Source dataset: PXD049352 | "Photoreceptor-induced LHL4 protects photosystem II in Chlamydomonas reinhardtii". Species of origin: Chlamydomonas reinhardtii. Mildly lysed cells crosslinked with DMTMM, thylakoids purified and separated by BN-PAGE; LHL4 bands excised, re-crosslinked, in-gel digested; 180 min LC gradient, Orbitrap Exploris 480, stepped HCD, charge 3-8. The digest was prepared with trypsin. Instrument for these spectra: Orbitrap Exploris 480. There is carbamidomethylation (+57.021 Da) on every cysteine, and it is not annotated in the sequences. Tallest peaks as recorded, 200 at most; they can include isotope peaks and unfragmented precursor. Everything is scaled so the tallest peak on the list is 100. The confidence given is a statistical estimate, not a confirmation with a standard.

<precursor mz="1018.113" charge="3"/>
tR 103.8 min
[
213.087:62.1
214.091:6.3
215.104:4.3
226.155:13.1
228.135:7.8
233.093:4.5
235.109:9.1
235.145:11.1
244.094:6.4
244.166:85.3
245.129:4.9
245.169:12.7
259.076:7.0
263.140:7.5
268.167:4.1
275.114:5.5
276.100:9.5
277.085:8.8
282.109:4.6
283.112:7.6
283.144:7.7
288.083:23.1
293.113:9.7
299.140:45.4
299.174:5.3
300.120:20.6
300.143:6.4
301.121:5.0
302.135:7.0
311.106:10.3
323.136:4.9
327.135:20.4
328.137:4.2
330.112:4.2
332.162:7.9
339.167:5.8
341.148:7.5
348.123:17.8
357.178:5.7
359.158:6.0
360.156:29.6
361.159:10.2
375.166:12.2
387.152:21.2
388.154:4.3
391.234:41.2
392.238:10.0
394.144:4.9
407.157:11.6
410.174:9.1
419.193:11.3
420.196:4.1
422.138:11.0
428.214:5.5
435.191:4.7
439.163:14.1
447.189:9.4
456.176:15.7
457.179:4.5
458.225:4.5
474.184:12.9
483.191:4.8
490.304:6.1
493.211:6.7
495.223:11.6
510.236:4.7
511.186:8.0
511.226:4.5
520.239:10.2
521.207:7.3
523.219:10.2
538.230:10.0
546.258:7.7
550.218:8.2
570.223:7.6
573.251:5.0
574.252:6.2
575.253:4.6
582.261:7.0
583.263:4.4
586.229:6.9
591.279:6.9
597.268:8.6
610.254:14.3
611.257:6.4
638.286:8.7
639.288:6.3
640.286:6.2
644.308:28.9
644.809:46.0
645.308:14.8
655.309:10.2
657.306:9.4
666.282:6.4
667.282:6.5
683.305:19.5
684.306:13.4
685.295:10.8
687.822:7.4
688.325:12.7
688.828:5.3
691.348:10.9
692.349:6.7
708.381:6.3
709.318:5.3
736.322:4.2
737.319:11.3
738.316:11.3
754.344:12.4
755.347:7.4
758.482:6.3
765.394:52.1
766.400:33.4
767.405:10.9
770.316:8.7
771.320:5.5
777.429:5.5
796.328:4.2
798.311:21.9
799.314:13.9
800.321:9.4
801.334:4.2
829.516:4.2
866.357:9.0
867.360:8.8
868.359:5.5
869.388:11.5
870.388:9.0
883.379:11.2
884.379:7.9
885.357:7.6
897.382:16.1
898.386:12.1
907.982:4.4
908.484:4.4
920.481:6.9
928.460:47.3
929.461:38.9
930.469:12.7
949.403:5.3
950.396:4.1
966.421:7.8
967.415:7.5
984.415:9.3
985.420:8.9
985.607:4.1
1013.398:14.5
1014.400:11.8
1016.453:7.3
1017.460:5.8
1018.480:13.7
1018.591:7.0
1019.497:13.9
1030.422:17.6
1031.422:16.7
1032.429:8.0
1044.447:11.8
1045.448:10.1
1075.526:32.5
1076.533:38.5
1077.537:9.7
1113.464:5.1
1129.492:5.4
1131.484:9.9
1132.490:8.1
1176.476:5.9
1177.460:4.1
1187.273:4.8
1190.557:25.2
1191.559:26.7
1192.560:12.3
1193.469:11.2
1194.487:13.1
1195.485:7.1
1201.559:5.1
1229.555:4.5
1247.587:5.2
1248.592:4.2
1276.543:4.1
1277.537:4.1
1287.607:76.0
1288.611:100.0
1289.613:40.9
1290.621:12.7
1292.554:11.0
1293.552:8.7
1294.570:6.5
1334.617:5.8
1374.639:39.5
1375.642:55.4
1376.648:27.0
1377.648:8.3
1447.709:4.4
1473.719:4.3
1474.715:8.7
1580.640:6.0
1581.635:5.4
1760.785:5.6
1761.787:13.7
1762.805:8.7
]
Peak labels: 226.155 (y2-H2O), 244.166 (y2), 245.169 (y2 iso1), 282.109 (int(SPD-H2O)), 288.083 (int(GDD)), 299.140 (a2), 299.174 (int(NLA)), 300.120 (int(SPD)), 300.143 (a2 iso1), 301.121 (int(SPD) iso1), 302.135 (int(DVS)), 327.135 (b2), 328.137 (b2 iso1), 330.112 (int(AEM[Oxidation]-H2O)), 339.167 (int(ENL-H2O)), 348.123 (int(AEM[Oxidation])), 357.178 (int(ENL)), 360.156 (int(PDF)), 361.159 (int(PDF) iso1), 375.166 (int(GW[Dioxidation]V)), 387.152 (int(VGDD)), 388.154 (int(VGDD) iso1), 391.234 (y3), 392.238 (y3 iso1), 407.157 (int(YEN)), 410.174 (int(M[Oxidation]YV)), 428.214 (int(ENLA)), 435.191 (int(YVGD)), 439.163 (int(YGW[Dioxidation])), 447.189 (int(SPDF)), 456.176 (b3), 457.179 (b3 iso1), 483.191 (int(DFYG)), 490.304 (y4), 511.186 (int(AEM[Oxidation]Y)), 520.239 (int(YENL)), 523.219 (int(PDFY)), 538.230 (int(YGW[Dioxidation]V)), 570.223 (b4), 586.229 (int(FYGW[Dioxidation])), 644.308 (y10^2+), 655.309 (a5), 666.282 (b5-NH3), 683.305 (b5), 684.306 (b5 iso1), 687.822 (y11^2+), 691.348 (y5-NH3), 692.349 (y5-NH3 iso1), 737.319 (b6-NH3), 754.344 (b6), 755.347 (b6 iso1), 765.394 (y6), 766.400 (y6 iso1), 767.405 (y6 iso2), 798.311 (int(PDFYGW[Dioxidation])), 799.314 (int(PDFYGW[Dioxidation]) iso1), 800.321 (int(PDFYGW[Dioxidation]) iso2), 866.357 (b7-NH3), 867.360 (b7-NH3 iso1), 868.359 (b7-NH3 iso2), 883.379 (b7), 884.379 (b7 iso1), 928.460 (y7), 929.461 (y7 iso1), 930.469 (y7 iso2), 966.421 (b8-CH4SO), 1013.398 (b8-NH3), 1014.400 (b8-NH3 iso1), 1030.422 (b8), 1031.422 (b8 iso1), 1032.429 (b8 iso2), 1075.526 (y8), 1076.533 (y8 iso1), 1077.537 (y8 iso2), 1129.492 (b9-CH4SO), 1190.557 (y9), 1191.559 (y9 iso1), 1192.560 (y9 iso2), 1287.607 (y10), 1288.611 (y10 iso1), 1289.613 (y10 iso2), 1290.621 (y10 iso3), 1292.554 (b10), 1293.552 (b10 iso1), 1374.639 (y11), 1375.642 (y11 iso1), 1376.648 (y11 iso2), 1377.648 (y11 iso3), 1473.719 (y12), 1760.785 (y15)
Rank 1: YYENLAEM[Oxidation]YVGDDVSPDFYGW[Dioxidation]VFPK (fairly high, 90%)
Mods: oxidation on M8 and dioxidation on W21; Elemental formula: C143H190N28O45S; Calculated mass: 3051.3161 Da; Matched intensity: 63%; Bond coverage: 18 of 24; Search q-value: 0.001; Protein match: Geranylgeranyl diphosphate reductase, chloroplastic (CHLRE_01g050950v5, A8HNE8); Species: Chlamydomonas reinhardtii; Order not shown by the fragments: Y9-V10, G11-D13, G20-W21, P24-K25